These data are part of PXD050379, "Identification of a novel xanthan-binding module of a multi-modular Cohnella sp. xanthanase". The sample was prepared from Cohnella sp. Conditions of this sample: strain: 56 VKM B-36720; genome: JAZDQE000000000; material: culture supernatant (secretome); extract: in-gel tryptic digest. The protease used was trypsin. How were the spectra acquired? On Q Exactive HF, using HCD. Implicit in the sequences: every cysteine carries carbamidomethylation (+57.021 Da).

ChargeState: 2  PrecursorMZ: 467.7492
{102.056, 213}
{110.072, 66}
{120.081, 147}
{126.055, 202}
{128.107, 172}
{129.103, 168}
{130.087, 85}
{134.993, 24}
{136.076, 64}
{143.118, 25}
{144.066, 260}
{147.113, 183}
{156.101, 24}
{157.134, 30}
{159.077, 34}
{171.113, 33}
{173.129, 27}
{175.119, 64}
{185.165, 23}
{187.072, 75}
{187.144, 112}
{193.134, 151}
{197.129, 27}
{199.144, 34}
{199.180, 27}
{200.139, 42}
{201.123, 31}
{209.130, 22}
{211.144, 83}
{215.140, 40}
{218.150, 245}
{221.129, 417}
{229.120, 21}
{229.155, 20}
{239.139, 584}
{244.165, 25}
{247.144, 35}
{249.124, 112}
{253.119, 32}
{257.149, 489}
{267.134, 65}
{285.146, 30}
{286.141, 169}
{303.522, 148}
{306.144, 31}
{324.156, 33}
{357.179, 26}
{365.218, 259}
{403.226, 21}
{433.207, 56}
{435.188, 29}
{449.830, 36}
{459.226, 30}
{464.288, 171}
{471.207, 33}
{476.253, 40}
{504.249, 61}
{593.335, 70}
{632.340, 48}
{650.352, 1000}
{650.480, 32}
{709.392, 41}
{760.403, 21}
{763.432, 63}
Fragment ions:
  147.113 y1 +K
  218.150 y2 +A
  365.218 y3 +F
  464.288 y4 +V
  593.335 y5 +E
  650.352 y6 +G
  763.432 y7 +L
  285.146 b2 +(+42.01)-EL
  471.207 b4 +GE
  129.103 y1-H2O
  130.087 y1-NH3
  200.139 y2-H2O
  201.123 y2-NH3
  632.340 y6-H2O
  267.134 b2-H2O
  324.156 b3-H2O
  144.066 a1
  257.149 a2
  143.118 internal LG-CO
  159.077 internal GE-CO
  171.113 internal LG
  187.072 internal GE
  229.120 internal EV
  247.144 internal VF
  286.141 internal GEV
  433.207 internal GEVF
  102.056 imm(E)
  120.081 imm(F)
Match: (+42.01)-ELGEVFAK, good
Modified residues: acetylation on the N-terminus
Chemical formula: C43H67N9O14
Precursor error: +3.3 ppm
Matched intensity: 59%
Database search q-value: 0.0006
Protein match: HPr family phosphocarrier protein (KB449_15890, A0ABT6TI19)
Observed mass: 933.484 Da
Residues whose order the peaks leave open: none